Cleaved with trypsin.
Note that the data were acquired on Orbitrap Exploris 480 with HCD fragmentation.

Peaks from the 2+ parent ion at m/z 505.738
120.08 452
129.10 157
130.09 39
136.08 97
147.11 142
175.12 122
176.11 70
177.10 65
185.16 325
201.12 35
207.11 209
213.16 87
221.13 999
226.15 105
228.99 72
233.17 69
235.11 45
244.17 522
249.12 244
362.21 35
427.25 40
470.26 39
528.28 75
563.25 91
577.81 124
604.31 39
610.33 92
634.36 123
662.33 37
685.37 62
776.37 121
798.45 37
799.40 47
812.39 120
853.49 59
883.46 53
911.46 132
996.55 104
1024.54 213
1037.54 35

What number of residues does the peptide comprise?
8 amino acid residues.

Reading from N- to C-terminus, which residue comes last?
It is arginine (R).

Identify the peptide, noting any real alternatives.
SFNVSWDR (very strong, 98%)

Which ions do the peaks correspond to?
120.08 is imm(F); 175.12 is y1; 207.11 is a2; 235.11 is b2; 563.25 is y4; 662.33 is y5; 776.37 is y6

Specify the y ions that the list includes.
y1, y4, y5 and y6.

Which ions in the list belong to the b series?
b2.

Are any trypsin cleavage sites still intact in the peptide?
There are none.